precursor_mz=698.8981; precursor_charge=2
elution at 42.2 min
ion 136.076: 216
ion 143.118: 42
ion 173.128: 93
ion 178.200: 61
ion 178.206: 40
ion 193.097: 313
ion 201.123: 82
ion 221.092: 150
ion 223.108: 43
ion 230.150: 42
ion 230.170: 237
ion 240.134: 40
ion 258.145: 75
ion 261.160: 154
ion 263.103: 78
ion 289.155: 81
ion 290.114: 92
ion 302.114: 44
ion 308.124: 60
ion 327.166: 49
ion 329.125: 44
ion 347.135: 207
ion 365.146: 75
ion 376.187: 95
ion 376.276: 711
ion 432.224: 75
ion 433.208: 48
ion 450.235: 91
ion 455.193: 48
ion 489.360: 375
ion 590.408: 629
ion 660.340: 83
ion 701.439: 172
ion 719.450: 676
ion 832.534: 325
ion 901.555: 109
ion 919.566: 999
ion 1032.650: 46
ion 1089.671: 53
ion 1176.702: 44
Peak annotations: y(1) at 376.276; y(2) at 489.360; y(3) at 590.408; y(4) at 719.450; y(5) at 832.534; y(6) at 919.566; y(7) at 1032.650; y(8) at 1089.671; y(9) at 1176.702; b(2) at 221.092; b(3) at 308.124; b(4) at 365.146; y(4)-18 at 701.439; y(6)-18 at 901.555; b(3)-18 at 290.114; b(4)-18 at 347.135; b(7)-18 at 660.340; a(2) at 193.097; int(IS-28) at 173.128; int(IS) at 201.123; int(SGI-18) at 240.134; int(SGI) at 258.145; Y immonium at 136.076; whole tag at 230.170
Sequences that fit:
* GYSGISLETLK[TMT6plex] [near certain]
Modifications: a TMT 6/10/11-plex tag on K11
Formula: C60[13C]4H106N13[15N]O20
Precursor error: +0.3 ppm
Explained intensity: 85%
Cleavages seen: 9 of 10
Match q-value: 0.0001
From protein: Histidine ammonia-lyase (Hal, P35492)
Location: 221-231
Measured neutral mass: 1395.782 Da
Residues whose order the peaks leave open: G1-Y2

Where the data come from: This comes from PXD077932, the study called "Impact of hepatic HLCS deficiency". Source species: Mus musculus. Protease for the digest: trypsin. Instrument and fragmentation method: Orbitrap Fusion Lumos, HCD.